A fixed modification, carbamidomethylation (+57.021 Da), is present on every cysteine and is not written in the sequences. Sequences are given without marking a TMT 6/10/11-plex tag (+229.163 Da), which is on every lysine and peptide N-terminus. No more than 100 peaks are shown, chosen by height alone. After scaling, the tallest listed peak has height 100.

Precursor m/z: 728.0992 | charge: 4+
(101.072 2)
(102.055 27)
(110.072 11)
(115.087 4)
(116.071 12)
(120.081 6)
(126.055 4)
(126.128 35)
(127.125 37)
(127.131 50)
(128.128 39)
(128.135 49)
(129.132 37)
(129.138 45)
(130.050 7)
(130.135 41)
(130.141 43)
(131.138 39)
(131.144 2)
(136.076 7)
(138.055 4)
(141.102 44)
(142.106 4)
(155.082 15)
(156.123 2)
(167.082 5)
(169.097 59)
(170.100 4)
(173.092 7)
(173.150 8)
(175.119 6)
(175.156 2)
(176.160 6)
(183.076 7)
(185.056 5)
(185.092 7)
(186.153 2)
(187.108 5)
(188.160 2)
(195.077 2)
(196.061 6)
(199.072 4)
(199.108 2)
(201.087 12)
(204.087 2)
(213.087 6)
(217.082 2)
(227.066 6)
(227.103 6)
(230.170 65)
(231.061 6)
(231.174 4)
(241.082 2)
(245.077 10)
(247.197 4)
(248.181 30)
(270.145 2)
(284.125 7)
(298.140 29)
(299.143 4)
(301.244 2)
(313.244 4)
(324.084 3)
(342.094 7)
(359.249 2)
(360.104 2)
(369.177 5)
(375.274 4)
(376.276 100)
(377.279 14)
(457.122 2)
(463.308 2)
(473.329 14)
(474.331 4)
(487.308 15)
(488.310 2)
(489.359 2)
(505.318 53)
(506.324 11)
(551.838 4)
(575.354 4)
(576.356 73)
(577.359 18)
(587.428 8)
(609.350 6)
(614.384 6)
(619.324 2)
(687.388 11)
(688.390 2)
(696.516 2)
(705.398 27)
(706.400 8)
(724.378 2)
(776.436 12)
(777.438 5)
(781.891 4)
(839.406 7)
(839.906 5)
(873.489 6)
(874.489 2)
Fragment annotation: y1 +K = 376.276 | y2 +E = 505.318 | y3 +A = 576.356 | y4 +E = 705.398 | y5 +A = 776.436 | y6 +P = 873.489 | b1 +K = 587.428 | b5++ = 551.838 | b6++ +D = 609.350 | b8++ +DD = 724.378 | b9++ +D = 781.891 | b10++ +D = 839.406 | y1-NH3 = 359.249 | y2-H2O = 487.308 | y4-H2O = 687.388 | int DPA = 284.125 | int PAE = 298.140 | int EDD-H2O = 342.094 | int EDD = 360.104 | int PAEA = 369.177 | Imm-E = 102.055 | intact tag = 230.170 | reporter ion = 126.128 | reporter ion = 127.125 | reporter ion = 127.131 | reporter ion = 128.128 | reporter ion = 128.135 | reporter ion = 129.132 | reporter ion = 129.138 | reporter ion = 130.135 | reporter ion = 130.141 | reporter ion = 131.138 | reporter ion = 131.144 | intact tag 13C = 231.174 | int PAE 13C = 299.143 | y1 13C = 377.279 | y2-H2O 13C = 488.310 | y2 13C = 506.324 | y3 13C = 577.359 | y4-H2O 13C = 688.390 | y4 13C = 706.400 | y5 13C = 777.438 | b10++ 13C = 839.906 | y6 13C = 874.489
Candidate: KWSLEDDDDDEDDPAEAEK
Est. probability: 99%
PTMs: only the fixed ones | Monoisotopic mass: 2908.3707 Da | Error: -1.0 ppm | Matched intensity: 71% | Cleavages seen: 12 of 18 | Species: Homo sapiens | Precursor neutral mass: 2908.368 Da | Residues the ladder does not order: W2-E5, E11-D13

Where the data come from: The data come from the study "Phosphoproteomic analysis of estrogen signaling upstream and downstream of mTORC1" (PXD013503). Species: Homo sapiens. The sample: strain: MCF-7; material: cells; mixed conditions: estrogen; estrogen plus rapamycin. Acquisition was done on Q Exactive.